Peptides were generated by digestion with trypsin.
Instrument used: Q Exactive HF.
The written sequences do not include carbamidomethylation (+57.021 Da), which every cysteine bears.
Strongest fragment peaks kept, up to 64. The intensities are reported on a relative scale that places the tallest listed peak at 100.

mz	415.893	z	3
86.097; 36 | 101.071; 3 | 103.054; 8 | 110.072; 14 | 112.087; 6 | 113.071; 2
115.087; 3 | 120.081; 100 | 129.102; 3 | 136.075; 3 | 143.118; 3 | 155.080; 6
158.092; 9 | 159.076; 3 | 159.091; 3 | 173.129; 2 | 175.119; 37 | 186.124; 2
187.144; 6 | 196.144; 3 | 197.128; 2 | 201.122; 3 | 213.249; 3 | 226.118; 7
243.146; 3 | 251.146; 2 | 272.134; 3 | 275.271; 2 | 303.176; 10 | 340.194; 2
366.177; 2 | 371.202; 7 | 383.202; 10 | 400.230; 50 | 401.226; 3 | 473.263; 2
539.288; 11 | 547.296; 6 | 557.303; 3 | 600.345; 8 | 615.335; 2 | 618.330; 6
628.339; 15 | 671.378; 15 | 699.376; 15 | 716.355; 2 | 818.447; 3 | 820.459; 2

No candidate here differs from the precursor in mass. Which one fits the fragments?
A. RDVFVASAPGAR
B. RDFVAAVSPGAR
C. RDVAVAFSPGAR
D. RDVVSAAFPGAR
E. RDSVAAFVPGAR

D - RDVVSAAFPGAR. b and y ions matched to peaks: 5 for A, 4 for B, 5 for C, 10 for D and 4 for E.

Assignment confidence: very high
Assigned peaks: [(112.09, "imm(R-NH3)"), (120.08, "imm(F)"), (155.08, "PG internal"), (158.09, "y1-NH3"), (159.08, "SA internal"), (175.12, "y1"), (226.12, "PGA internal"), (272.13, "b2"), (303.18, "y3"), (371.20, "b3"), (383.20, "y4-NH3"), (400.23, "y4"), (539.29, "b5-H2O"), (547.30, "y5"), (557.30, "b5"), (600.35, "a6"), (618.33, "y6"), (628.34, "b6"), (671.38, "a7"), (699.38, "b7")]